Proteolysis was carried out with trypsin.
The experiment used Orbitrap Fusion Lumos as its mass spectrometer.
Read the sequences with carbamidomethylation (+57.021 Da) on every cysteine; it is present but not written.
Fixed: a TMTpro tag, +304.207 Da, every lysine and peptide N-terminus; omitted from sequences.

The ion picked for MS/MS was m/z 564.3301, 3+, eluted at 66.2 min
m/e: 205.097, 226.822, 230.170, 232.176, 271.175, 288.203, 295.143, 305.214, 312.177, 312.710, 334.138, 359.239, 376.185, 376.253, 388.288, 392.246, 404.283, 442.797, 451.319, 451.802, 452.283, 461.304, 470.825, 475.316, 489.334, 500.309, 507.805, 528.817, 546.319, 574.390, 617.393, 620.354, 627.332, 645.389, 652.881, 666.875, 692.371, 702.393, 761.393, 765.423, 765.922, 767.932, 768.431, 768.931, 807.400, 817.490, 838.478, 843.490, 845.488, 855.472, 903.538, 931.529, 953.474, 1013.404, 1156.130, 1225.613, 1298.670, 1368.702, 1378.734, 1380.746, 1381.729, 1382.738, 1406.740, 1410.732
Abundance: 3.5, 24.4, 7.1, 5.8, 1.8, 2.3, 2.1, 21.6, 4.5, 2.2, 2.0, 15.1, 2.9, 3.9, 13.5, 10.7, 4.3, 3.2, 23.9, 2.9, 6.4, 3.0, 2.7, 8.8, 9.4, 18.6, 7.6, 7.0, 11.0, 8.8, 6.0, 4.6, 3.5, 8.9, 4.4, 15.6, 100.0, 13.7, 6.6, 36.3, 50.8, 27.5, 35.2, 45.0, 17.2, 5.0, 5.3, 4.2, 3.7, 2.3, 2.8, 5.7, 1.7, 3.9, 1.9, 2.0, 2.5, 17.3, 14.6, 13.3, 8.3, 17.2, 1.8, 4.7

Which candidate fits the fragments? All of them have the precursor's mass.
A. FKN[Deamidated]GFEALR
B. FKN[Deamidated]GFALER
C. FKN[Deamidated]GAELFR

Answer A: FKN[Deamidated]GFEALR.

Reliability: 0.99
Fragment ions:
y2-NH3 271.175
y2 288.203
cleaved tag 305.214
internal GFE 334.138
y3 359.239
b2^2 442.797
b1 452.283
b3^2 500.309
b4^2 528.817
y8^2 620.354
b6^2 666.875
y6 692.371
b7^2 702.393
y7 807.400